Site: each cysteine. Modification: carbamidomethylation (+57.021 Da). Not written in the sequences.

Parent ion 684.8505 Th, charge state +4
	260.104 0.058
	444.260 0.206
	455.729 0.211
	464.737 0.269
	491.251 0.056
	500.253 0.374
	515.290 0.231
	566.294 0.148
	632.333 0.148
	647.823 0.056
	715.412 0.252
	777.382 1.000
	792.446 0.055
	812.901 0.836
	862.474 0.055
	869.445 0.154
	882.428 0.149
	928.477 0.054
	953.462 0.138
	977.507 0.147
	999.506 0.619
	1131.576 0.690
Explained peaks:
777.382 → y13++
812.901 → y14++
1131.576 → y9
999.506 → b10
500.253 → b10++
464.737 → b9++
455.729 → b9-H2O++
869.445 → y15++
566.294 → y9++
491.251 → b10-H2O++
647.823 → y10++
928.477 → b9
Suggested sequence: TNRMPLGSAALAGTTYPIDRELTCK (prob. 0.90)
Modifications: only the fixed ones
Monoisotopic mass: 2735.3735 Da
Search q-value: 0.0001
Protein: Argininosuccinate lyase (argH, P59618)
Taxon: Pseudomonas putida
Order taken from the database: T1-A9, G13-T15, P17-K25

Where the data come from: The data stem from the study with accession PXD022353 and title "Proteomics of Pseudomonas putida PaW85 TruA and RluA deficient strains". This one is from Pseudomonas putida KT2440. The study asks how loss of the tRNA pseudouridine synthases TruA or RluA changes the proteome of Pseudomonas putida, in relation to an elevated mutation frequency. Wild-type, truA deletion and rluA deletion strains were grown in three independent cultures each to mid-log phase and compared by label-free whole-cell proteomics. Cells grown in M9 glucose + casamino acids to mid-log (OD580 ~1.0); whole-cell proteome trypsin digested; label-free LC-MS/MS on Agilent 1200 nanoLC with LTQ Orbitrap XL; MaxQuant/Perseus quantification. Conditions of this sample: strain: PaW85 (KT2440 isogenic); material: whole cells; genotype: wild type; medium: M9 glucose + casamino acids; time: mid-log phase. The protease used was trypsin. The experiment used LTQ Orbitrap XL as its mass spectrometer.